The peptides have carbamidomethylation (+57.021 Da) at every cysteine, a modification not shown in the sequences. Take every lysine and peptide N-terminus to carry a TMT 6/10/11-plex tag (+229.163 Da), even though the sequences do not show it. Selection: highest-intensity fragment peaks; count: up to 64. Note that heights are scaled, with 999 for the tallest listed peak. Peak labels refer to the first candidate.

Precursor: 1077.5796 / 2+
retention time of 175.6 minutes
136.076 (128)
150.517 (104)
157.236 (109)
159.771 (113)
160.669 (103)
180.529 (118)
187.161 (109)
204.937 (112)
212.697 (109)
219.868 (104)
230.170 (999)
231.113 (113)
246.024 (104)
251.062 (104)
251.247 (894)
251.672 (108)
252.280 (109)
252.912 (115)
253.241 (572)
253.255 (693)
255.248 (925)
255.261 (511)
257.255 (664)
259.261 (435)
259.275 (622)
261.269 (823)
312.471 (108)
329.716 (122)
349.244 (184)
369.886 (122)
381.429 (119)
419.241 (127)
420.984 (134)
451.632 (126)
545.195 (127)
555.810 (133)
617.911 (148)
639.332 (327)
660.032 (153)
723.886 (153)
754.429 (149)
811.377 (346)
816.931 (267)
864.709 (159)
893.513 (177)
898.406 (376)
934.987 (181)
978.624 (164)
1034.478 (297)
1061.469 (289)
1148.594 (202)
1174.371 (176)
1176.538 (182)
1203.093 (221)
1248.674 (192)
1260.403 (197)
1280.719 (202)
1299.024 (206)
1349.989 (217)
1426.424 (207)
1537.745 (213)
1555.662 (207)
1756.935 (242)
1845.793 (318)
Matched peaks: 754.429 is y4+, 639.332 is b3+ +FFD, 811.377 is b5+ +GD, 898.406 is b6+ +S, 1061.469 is b7+ +Y, 349.244 is a1+, 136.076 is Imm-Y, 230.170 is intact tag
Possible sequences: {"FFDGDSYIILNTYK": "90%"}
Mods: only the fixed ones; Precursor mass error: -0.2 ppm; Bond coverage: 5 of 13; Protein's organism: Mytilus galloprovincialis; Observed mass: 2153.145 Da

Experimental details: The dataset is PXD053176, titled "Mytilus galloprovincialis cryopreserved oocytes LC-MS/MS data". The specimen is from Mytilus galloprovincialis. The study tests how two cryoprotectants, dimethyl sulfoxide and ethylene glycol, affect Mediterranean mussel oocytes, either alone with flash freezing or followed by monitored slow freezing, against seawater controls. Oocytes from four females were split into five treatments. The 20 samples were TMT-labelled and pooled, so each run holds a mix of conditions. Recorded for this sample: material: oocytes; multiplexed conditions: seawater control, DMSO 1.5 M, ethylene glycol 1.5 M, each cryoprotectant with flash freezing or monitored slow freezing; fraction: 6. Protein digestion was performed with trypsin. The mass spectrometer was LTQ Orbitrap Elite.